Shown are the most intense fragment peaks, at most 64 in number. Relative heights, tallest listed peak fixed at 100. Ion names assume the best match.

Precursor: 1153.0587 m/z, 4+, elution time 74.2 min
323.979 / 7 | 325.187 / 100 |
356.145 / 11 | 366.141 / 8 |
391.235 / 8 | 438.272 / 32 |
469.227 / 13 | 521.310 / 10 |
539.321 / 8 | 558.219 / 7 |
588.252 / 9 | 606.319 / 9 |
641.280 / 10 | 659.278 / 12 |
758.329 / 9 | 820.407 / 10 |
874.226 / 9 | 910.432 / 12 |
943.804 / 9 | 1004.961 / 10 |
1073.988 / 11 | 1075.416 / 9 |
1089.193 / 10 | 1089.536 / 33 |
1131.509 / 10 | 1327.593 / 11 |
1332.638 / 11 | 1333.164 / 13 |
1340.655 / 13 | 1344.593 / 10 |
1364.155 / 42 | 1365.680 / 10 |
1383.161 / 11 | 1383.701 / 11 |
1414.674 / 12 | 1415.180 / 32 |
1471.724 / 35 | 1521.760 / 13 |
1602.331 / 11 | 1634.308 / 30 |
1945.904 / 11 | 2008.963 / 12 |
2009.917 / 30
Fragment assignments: y3+ +FPK 391.24 | y5+ +SQ 606.32 | y17+ 2008.96 | y17++ 1004.96 | y23++ 1364.16 | y24++ +T 1414.67 | y28+++ 1089.19 | b5+ 588.25 | b6+ +A 659.28 | b9+ +DDW 1075.42 | b12+ +LGV 1344.59 | b34++ 1945.90 | b6-H2O+ 641.28 | b24-H2O++ 1340.66 | int. VPQ 325.19 | int. PEE 356.15 | int. PQVI 438.27 | int. PEEI 469.23 | int. PQVIT 539.32 | y28+++ isotope 1089.54 | y24++ isotope 1415.18
Possible peptides:
1. EAMQQADDWLGVPQVITPEEIIHPDVDEHSVM(+15.99)TYLSQFPK, probability 0.90
Formula: C205H310N50O67S2
Mass error: +4.9 ppm
Bonds covered: 10 of 39
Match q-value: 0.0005
From protein: Filamin-B (Flnb, Q80X90)
Protein's organism: Mus musculus
Residues the ladder does not order: E1-Q5, D7-W9, L10-V12, P13-I16, P18-H23, P24-Y34, S36-Q37, F38-K40

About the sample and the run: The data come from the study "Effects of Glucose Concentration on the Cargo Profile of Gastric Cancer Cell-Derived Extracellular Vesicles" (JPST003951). Organism: Mus musculus. The sample: strain: GAN-KP gastric cancer cells; material: extracellular vesicles from conditioned medium. Protease: trypsin. The peptides were measured on Q Exactive.